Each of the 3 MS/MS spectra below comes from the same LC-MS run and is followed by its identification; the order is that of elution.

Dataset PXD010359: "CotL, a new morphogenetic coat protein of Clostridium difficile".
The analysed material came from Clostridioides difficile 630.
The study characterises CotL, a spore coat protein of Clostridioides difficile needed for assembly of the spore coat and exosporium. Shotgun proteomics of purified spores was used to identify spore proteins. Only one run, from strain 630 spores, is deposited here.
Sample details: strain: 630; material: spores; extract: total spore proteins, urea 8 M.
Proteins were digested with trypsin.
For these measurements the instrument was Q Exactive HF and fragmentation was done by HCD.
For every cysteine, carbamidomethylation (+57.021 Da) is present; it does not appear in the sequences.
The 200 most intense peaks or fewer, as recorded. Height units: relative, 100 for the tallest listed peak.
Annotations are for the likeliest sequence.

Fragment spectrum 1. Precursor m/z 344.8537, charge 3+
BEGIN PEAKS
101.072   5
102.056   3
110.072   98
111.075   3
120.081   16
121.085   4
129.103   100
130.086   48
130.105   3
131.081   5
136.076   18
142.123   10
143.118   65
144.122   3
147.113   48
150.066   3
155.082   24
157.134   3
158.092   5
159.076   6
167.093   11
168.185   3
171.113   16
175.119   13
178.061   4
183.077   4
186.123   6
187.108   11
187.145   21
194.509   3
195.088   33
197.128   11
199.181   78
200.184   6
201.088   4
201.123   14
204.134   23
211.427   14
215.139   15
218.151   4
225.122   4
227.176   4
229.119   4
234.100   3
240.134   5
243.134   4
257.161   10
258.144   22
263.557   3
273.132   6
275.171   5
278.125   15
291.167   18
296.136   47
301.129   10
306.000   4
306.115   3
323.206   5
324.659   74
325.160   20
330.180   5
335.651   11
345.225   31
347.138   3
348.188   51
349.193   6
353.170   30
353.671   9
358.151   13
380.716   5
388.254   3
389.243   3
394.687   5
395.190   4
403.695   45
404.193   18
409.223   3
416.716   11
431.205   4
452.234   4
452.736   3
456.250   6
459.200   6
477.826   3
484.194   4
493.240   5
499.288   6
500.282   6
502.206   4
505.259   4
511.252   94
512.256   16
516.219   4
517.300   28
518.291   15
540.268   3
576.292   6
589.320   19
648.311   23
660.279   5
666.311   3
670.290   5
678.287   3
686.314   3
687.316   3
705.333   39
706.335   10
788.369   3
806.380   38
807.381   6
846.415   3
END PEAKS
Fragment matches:
110.072,imm. H
111.075,imm. H isotope
129.103,y1-H2O
130.086,y1-NH3
130.105,y1-H2O isotope
131.081,internal TG-CO
136.076,imm. Y
147.113,y1
159.076,internal TG
167.093,internal GH-CO
186.123,y2-H2O
187.108,y2-NH3
187.145,internal IT-CO
195.088,internal GH
197.128,internal IT-H2O
199.181,a2
200.184,a2 isotope
204.134,y2
215.139,internal IT
227.176,b2
278.125,internal TGH-H2O
291.167,y3
296.136,internal TGH
301.129,internal HY
324.659,y6++
325.160,y6++ isotope
330.180,y4-H2O
348.188,y4
349.193,y4 isotope
353.170,y7++
353.671,y7++ isotope
358.151,internal GHY
394.687,y8-H2O++
395.190,y8-H2O++ isotope
403.695,y8++
404.193,y8++ isotope
409.223,internal ITGH
459.200,internal TGHY
493.240,y5-H2O
511.252,y5
512.256,y5 isotope
648.311,y6
687.316,y7-H2O
705.333,y7
706.335,y7 isotope
788.369,y8-H2O
806.380,y8
807.381,y8 isotope
Proposed peptides:
  IITGHYGSGK (99%)
Matched intensity: 70%

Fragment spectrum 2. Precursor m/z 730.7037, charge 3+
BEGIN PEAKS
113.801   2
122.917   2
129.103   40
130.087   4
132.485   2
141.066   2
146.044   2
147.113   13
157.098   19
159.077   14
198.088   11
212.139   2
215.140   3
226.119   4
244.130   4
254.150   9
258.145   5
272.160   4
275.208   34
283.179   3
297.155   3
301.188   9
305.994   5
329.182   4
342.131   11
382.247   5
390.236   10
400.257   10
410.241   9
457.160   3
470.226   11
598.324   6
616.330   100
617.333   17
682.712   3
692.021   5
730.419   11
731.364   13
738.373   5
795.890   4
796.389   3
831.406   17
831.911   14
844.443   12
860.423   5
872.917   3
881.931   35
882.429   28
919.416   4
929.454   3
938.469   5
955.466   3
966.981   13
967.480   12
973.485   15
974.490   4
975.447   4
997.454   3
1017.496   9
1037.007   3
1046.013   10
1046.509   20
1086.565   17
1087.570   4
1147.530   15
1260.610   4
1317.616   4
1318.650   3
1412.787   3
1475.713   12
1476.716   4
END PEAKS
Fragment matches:
129.103,a2
130.087,y1-NH3
141.066,internal GT-H2O
147.113,y1
157.098,b2
159.077,internal GT
215.140,internal LT
244.130,internal DK
254.150,internal TGL-H2O
258.145,b3
272.160,internal TGL
275.208,y2
297.155,b4-H2O
329.182,internal GTGL
342.131,internal DPE
390.236,y3
410.241,b5-H2O
470.226,internal PEDK
598.324,y5-H2O
616.330,y5
617.333,y5 isotope
738.373,y12++
795.890,y13++
796.389,y13++ isotope
831.406,y14++
831.911,y14++ isotope
844.443,y7
872.917,y15-H2O++
881.931,y15++
882.429,y15++ isotope
929.454,y16-H2O++
938.469,y16++
955.466,y8-H2O
966.981,y17++
967.480,y17++ isotope
973.485,y8
974.490,y8 isotope
1017.496,y18++
1037.007,y19-H2O++
1046.013,y19++
1046.509,y19++ isotope
1086.565,y9
1087.570,y9 isotope
Proposed peptides:
  VGTGLTADCTKLEIDPEDKK (99%)
Matched intensity: 78%

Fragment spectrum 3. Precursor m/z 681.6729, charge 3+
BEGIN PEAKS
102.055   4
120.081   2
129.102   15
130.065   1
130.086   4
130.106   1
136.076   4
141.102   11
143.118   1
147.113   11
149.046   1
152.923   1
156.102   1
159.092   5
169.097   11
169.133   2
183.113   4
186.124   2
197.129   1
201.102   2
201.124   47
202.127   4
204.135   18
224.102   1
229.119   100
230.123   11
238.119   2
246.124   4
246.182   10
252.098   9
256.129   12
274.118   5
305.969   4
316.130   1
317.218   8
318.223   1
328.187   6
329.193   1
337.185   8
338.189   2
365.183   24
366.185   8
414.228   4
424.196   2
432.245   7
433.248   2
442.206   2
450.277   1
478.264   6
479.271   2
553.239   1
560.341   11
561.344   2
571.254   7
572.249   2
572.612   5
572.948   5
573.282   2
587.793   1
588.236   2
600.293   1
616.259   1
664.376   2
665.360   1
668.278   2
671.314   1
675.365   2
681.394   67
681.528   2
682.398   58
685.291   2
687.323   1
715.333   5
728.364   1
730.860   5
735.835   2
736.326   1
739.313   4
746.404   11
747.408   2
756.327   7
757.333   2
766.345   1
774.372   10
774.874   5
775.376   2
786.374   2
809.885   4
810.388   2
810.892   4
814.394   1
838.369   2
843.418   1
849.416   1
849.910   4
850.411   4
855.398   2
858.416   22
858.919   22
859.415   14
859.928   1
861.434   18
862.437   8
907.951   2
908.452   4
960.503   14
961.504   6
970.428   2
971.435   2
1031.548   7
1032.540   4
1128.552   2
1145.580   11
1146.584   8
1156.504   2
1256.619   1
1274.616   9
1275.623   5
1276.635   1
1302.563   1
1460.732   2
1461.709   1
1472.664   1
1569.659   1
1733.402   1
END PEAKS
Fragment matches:
102.055,imm. E
129.102,y1-H2O
130.086,y1-NH3
130.106,y1-H2O isotope
141.102,internal PA-CO
147.113,y1
159.092,imm. W
169.097,internal PA
169.133,internal VP-CO
186.124,internal KG
197.129,internal VP
201.124,a2
202.127,a2 isotope
229.119,b2
230.123,b2 isotope
238.119,internal PAS-H2O
246.124,internal SW-CO
246.182,y2
256.129,internal PAS
274.118,internal SW
316.130,internal WE
328.187,b3
329.193,b3 isotope
432.245,y4
433.248,y4 isotope
442.206,internal PASW
478.264,b5-H2O
479.271,b5-H2O isotope
560.341,y5
561.344,y5 isotope
571.254,internal PASWE
572.612,y16+++
572.948,y16+++ isotope
573.282,y16+++ 2nd isotope
675.365,y6
685.291,internal PASWEN
730.860,y13++
746.404,y7
747.408,y7 isotope
774.372,y14++
774.874,y14++ isotope
775.376,y14++ 2nd isotope
809.885,y15++
810.388,y15++ isotope
843.418,y8-H2O
849.416,y16-H2O++
849.910,y16-NH3++
850.411,y16-NH3++ isotope
858.416,y16++
858.919,y16++ isotope
859.415,y16++ 2nd isotope
861.434,y8
862.437,y8 isotope
907.951,y17++
960.503,y9
961.504,y9 isotope
1031.548,y10
1128.552,y11-NH3
1145.580,y11
1146.584,y11 isotope
1256.619,y12-H2O
1274.616,y12
1275.623,y12 isotope
1276.635,y12 2nd isotope
Proposed peptides:
  VEVPASWENAVDADKGEVK (99%)
Matched intensity: 63%